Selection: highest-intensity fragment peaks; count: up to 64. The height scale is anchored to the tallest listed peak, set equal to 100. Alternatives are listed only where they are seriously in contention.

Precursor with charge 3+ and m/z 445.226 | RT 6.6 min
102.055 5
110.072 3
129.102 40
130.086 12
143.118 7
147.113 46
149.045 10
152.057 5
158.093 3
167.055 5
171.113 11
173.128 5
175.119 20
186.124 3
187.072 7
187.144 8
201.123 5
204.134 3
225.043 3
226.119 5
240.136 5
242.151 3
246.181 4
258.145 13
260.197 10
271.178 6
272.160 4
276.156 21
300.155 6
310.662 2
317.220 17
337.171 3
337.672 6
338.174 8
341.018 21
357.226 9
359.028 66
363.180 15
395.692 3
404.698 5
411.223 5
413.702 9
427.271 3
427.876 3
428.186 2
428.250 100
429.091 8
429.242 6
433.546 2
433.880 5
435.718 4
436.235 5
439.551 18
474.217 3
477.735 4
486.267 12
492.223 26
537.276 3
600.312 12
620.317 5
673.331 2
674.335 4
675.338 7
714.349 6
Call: RTVENNKEGMR 0.99
Molecular formula: C52H92N20O19S
Matched intensity: 21%
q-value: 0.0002
From protein: Histidinol-phosphate aminotransferase (hisC, B2UPR9)
Protein positions: 278-288
Neutral mass: 1332.656 Da
Labelled peaks: y4 at 492.223, y1 at 175.119, p-17^3 at 439.551, y3 at 363.180, b4 at 486.267, b5 at 600.312, b3 at 357.226, b6 at 714.349, immonium E at 102.055, y5 at 620.317, b8-17^2 at 477.735, y1-17 at 158.093, y4-18 at 474.217, y5^2 at 310.662

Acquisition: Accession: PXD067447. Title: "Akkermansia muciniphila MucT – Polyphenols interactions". Organism of origin: Akkermansia muciniphila ATCC BAA-835. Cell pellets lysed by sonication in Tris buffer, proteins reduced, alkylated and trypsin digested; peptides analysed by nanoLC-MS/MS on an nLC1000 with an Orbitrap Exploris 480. Recorded for this sample: strain: MucT (ATCC BAA-835); material: cells; medium: basal medium; treatment: vehicle control; time: 12 h. For digestion, trypsin was used. Tandem mass spectra were obtained on Orbitrap Exploris 480 by means of HCD fragmentation.